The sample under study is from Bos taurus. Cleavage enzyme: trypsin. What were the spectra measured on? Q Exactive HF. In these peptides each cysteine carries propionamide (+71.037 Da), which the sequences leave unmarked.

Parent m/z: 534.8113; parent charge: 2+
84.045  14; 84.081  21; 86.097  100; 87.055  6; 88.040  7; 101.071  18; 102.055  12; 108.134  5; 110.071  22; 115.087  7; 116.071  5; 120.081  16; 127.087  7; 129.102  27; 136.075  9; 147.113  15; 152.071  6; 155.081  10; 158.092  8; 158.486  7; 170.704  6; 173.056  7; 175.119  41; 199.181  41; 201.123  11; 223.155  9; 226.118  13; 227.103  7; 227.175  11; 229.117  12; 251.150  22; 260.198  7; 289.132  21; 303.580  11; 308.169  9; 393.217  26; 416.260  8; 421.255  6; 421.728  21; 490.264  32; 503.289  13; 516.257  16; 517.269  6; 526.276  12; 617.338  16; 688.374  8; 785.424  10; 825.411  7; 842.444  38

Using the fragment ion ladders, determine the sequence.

The neutral mass of the precursor (m/z 534.8113, 2+) is 1067.608 Da.

From a start of water plus a proton (19.018), the y ions read from the C-terminal end:
y1 175.119: +156.101 = R
y? 416.260: +241.141 = a gap, perhaps L/I + Q
y? 503.289: +87.029 = S
y? 617.338: +114.049 = N
y? 688.374: +71.036 = A
y? 785.424: +97.050 = P
y? 842.444: +57.020 = G
How far from the last y ion to MH+? 226.17 = tentatively L/I + L/I

Together the steps give {226.17}GPANS{241.141}R, with each open stretch written as its mass.

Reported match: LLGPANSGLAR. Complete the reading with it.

226.17 = LL (calculated 226.168)
241.141 = GLA (calculated 241.143)
Its calculated mass is 1067.609 Da, and the precursor gives 1067.608.

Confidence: 99%
Matched peaks: y(1) = 175.119 | y(4) = 416.260 | y(5) = 503.289 | y(6) = 617.338 | y(7) = 688.374 | y(8) = 785.424 | y(8)(2+) = 393.217 | y(9) = 842.444 | y(9)(2+) = 421.728 | b(2) = 227.175 | y(1)-NH3 = 158.092 | y(9)-NH3 = 825.411 | a(2) = 199.181 | int(GP-CO) = 127.087 | int(GP) = 155.081 | int(GPA) = 226.118 | L/I immonium = 86.097 | N immonium = 87.055